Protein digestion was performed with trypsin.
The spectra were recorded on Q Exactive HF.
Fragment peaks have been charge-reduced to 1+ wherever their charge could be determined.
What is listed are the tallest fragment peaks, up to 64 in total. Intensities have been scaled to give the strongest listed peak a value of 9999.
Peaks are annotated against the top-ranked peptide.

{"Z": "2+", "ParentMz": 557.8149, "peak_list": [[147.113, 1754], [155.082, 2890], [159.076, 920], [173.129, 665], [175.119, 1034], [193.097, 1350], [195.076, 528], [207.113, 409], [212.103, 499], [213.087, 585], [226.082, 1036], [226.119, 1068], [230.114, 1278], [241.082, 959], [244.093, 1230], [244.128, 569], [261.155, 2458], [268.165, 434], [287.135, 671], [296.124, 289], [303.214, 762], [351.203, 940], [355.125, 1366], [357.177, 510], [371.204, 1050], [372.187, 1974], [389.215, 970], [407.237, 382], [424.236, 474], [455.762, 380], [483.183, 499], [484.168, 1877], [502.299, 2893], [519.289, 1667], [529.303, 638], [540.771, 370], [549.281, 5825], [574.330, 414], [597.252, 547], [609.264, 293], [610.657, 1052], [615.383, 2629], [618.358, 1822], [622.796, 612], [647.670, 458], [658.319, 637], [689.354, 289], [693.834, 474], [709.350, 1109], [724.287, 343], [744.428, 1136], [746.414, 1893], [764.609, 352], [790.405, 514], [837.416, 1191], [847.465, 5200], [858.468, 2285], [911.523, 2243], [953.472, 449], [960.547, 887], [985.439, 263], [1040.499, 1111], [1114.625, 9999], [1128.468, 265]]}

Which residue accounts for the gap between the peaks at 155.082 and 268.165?
The observed gap, 113.083, agrees with the residue mass of leucine or isoleucine (L/I), 113.084.

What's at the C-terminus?
Lysine, symbol K.

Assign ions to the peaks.
1114.625 p, 847.465 y7, 155.082 b2, 746.414 y6, 618.358 y5, 147.113 y1, 519.289 y4, 351.203 b4-H2O, 960.547 y8, 303.214 y2, 529.303 y9++, 424.236 y7++, 268.165 b3

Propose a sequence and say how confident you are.
GPLTQVTDRK
Match probability: 0.99